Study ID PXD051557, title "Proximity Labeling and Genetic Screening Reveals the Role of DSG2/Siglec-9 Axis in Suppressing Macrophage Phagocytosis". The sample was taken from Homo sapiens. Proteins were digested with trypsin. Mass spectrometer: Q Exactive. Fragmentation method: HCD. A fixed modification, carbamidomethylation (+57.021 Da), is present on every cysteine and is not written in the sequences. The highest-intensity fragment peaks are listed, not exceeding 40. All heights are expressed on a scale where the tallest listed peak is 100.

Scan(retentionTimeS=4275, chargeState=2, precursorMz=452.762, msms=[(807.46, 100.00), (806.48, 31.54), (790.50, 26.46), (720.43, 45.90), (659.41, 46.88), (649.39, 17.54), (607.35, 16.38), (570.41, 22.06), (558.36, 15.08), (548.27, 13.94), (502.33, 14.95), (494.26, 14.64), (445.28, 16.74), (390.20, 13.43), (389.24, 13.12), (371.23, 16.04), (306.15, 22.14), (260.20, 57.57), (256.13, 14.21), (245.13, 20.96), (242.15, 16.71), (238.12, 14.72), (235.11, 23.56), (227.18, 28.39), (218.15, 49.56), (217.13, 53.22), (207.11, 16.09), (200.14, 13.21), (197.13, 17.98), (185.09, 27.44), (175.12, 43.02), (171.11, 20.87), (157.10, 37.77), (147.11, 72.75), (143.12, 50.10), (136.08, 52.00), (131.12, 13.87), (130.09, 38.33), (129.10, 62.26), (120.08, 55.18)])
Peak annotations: y1 +K 147.11; y2 +L 260.20; y3 +E 389.24; y4 +L 502.33; y5 +F 649.39; y6 +A 720.43; y7 +S 807.46; b2 +PS 185.09; b3 +A 256.13; y1-H2O 129.10; y1-NH3 130.09; y3-H2O 371.23; b3-H2O 238.12; a2 157.10; int. SAF 306.15; int. FLE 390.20; immonium F 120.08
Sequence: PSAFLELK (near certain, 99%)
Mods: none
Matched intensity: 50%
Backbone bonds with an ion: 7 of 7
From protein: Serine/arginine repetitive matrix protein 1 (SRRM1, Q8IYB3)
Species: Homo sapiens
Precursor neutral mass: 903.509 Da